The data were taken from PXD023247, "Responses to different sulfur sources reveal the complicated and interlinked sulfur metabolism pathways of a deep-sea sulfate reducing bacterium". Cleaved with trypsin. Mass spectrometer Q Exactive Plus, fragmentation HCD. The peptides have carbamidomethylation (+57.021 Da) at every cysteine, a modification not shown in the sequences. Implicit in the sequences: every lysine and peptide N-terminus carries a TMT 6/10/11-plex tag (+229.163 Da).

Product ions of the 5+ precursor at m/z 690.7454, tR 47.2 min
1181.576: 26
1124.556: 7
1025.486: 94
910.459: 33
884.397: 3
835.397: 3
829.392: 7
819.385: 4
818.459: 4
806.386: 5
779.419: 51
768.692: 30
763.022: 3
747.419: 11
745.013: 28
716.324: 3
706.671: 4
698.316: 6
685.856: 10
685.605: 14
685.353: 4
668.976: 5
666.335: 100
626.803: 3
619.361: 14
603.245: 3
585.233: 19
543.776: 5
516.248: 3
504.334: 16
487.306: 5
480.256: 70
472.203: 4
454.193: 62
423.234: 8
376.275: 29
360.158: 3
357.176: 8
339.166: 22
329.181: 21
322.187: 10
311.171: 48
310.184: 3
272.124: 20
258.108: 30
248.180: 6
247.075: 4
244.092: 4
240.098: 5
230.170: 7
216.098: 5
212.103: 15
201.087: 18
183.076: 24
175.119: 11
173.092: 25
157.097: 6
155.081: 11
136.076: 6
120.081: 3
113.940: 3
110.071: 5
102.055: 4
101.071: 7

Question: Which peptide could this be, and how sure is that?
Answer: MEPLRDDMWAYHTELDALSQAGADQK [confident, 99%]

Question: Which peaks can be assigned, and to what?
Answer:
imm. Q	101.071
imm. E	102.055
imm. H	110.071
imm. Y	136.076
intact tag	230.170
internal GAD	244.092
y(3)(2+)	310.184
internal LSQ-H2O	311.171
internal LSQ	329.181
y(1)	376.275
y(2)-NH3	487.306
y(2)	504.334
b(7)(2+)	543.776
y(3)	619.361
b(14)(3+)	668.976
b(15)(3+)	706.671
b(16)(3+)	745.013
y(5)	747.419
b(17)(3+)	768.692
b(18)(3+)	806.386
y(6)	818.459
b(11)(2+)	819.385
b(19)(3+)	835.397
b(25)(3+)	1025.486

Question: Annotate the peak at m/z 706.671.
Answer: At m/z 706.671: b(15)(3+), corresponding to the first 15 residues (MEPLRDDMWAYHTEL), charge 3+.